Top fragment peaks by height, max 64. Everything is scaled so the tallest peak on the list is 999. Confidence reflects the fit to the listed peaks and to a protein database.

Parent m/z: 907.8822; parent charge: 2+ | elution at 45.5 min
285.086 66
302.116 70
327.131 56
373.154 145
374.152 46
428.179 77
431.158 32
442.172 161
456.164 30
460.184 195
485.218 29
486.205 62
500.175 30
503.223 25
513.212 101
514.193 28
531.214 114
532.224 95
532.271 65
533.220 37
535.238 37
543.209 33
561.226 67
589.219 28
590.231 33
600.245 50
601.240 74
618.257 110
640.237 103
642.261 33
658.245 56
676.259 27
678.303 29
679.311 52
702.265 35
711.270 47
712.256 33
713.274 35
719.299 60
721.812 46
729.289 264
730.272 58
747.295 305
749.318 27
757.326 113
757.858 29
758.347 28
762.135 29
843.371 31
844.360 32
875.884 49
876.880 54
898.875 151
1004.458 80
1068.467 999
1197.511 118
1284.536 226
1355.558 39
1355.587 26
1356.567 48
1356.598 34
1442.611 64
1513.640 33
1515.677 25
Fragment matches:
- 302.116: b2
- 373.154: b3
- 442.172: b4-H2O
- 460.184: b4
- 486.205: y7++
- 503.223: a5
- 513.212: b5-H2O
- 531.214: b5
- 532.271: y4
- 600.245: b6-H2O
- 618.257: b6
- 678.303: y11++
- 679.311: y5
- 719.299: a7
- 721.812: y12++
- 729.289: b7-H2O
- 747.295: b7
- 757.326: y13++
- 844.360: b8
- 875.884: prec-CH4SO++
- 898.875: prec-H2O++
- 1068.467: y8
- 1197.511: y9
- 1284.536: y10
- 1355.587: y11
- 1356.598: y11 isotope
- 1442.611: y12
- 1513.640: y13
Candidate sequences:
* WDASASEPEYM(+15.99)EEVR (firm)
Modified residues: oxidation on M11; Chemical formula: C77H111N19O30S; Calculated mass: 1813.7465 Da; Precursor error: +1.8 ppm; Explained intensity: 70%; Protein match: Mitofusin-2 (MFN2, O95140); Position in protein: 260-274; Protein's organism: Homo sapiens; Order taken from the database: W1-D2, E9-Y10, E12-R15

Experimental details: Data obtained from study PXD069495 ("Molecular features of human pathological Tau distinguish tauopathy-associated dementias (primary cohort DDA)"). Source species: Homo sapiens. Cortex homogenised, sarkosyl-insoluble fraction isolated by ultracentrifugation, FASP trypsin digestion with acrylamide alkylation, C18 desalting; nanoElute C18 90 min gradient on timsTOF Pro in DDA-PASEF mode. Sample details: material: cerebral cortex; clinical group: chronic traumatic encephalopathy; extract: sarkosyl-insoluble fraction. Protease used: trypsin. The mass spectrometer was timsTOF Pro.